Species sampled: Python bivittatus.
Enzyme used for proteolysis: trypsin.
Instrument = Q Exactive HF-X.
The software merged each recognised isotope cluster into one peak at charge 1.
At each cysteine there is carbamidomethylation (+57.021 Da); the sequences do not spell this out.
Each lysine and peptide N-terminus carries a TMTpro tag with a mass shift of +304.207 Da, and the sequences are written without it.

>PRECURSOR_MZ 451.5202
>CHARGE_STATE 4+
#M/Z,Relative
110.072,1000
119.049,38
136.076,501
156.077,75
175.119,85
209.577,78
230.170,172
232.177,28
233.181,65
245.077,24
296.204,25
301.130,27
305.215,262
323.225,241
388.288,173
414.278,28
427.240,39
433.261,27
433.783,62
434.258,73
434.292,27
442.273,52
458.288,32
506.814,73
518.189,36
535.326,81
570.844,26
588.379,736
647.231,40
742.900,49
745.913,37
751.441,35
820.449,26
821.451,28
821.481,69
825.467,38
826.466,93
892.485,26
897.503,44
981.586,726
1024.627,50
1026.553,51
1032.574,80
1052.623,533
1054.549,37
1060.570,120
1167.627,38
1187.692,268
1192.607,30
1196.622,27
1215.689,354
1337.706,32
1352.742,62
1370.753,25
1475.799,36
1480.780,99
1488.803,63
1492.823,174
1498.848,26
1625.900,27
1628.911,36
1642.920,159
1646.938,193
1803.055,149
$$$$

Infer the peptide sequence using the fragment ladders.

Given a precursor m/z of 451.5202 and a charge of 4+, the neutral mass equals 1802.052 Da.

b ladder (N-terminus first), start = proton (1.007):
b1 434.258: +433.251 = E with the terminal +304.21
b3 981.586: +547.328 = a gap that may be D + K(+304.21) (this step gives no order)
b4 1052.623: +71.037 = A
b5 1215.689: +163.066 = Y
b6 1352.742: +137.053 = H
From the last b ion to the whole peptide (MH+, less water): 432.31 = K(+304.21)

Sequence with mass gaps: E(547.328 Da)AYHK.

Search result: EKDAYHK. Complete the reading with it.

The gap of 547.328 is K[+304.2071]D, calculated 547.329.
Its calculated mass is 1802.051 Da, and the precursor gives 1802.052.

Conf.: almost certain, 99%
Fragment annotation: 110.072 imm H | 588.379 y2 | 981.586 b3 | 1052.623 b4 | 136.076 imm Y | 1215.689 b5 | 1187.692 a5 | 305.215 tag ion | 1803.055 precursor | 434.258 b1 | 433.783 b2(2+) | 1352.742 b6 | 1024.627 a4 | 751.441 y3 | 434.292 y1-17 | 301.130 internal YH